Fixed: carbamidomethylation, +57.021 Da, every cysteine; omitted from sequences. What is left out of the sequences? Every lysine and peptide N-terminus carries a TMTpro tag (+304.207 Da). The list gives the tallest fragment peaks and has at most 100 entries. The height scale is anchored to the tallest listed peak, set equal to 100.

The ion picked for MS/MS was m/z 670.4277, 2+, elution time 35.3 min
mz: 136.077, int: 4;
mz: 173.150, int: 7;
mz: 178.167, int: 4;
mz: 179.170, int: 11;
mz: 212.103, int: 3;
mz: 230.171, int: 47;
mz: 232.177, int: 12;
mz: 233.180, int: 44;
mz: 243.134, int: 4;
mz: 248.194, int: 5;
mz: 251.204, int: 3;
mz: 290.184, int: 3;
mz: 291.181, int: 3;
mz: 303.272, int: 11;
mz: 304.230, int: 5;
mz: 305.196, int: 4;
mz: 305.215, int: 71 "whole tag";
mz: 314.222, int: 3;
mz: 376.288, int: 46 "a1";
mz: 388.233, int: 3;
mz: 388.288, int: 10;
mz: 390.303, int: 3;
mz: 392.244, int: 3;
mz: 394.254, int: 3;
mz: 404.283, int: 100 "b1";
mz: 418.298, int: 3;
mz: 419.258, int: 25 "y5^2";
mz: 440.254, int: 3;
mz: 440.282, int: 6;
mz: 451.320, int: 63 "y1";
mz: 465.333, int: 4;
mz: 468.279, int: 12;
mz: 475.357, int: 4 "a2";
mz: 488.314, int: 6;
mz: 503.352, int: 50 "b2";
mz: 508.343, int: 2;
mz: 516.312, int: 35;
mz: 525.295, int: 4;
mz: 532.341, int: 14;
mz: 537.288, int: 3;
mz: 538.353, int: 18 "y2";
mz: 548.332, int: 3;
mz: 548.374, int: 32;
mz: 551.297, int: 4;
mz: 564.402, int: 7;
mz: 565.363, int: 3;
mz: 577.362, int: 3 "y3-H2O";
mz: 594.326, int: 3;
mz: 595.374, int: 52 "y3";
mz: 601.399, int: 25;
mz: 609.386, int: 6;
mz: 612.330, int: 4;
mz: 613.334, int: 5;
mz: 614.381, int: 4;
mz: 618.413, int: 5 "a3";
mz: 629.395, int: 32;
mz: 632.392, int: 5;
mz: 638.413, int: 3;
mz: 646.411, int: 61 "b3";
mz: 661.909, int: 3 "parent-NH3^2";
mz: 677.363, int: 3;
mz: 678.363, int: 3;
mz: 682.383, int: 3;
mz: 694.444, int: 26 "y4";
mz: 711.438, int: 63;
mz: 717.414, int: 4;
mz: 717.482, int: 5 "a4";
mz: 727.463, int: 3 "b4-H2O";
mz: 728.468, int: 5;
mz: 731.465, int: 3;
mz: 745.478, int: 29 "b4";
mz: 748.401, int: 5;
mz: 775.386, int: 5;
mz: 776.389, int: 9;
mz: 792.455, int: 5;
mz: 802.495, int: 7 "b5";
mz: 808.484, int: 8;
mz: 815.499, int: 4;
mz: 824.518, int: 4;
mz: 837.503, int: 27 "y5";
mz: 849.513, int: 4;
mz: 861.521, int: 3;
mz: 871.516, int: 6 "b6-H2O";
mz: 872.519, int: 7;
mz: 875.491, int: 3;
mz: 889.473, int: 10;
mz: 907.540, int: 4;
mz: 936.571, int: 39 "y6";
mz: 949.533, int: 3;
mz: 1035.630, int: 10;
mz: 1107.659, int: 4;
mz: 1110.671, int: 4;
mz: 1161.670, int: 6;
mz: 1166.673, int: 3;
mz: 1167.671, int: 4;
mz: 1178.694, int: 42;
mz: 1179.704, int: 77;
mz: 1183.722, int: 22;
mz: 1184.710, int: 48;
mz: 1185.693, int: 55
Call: VVE[Methyl]VGSK
How sure: 90%
PTMs: methylation on E3
Elemental formula: C48[13C]14H108N10[15N]4O17
Calculated monoisotopic mass: 1338.8368 Da
Explained intensity: 43%
Bond coverage: 6 of 6
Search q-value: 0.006
Organism: Homo sapiens
Precursor neutral mass: 1338.841 Da

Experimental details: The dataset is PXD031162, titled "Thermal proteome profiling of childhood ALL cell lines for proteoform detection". Material from Homo sapiens was analysed. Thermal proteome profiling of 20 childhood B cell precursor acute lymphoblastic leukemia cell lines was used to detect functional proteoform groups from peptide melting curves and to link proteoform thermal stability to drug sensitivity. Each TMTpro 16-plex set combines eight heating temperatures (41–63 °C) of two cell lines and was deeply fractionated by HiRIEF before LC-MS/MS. Recorded for this sample: material: cells; health: childhood B cell precursor acute lymphoblastic leukemia; extract: soluble protein after heat treatment; fraction: 56. Peptides were produced with trypsin as the protease. Fragmentation was carried out by HCD, with Q Exactive HF as the instrument.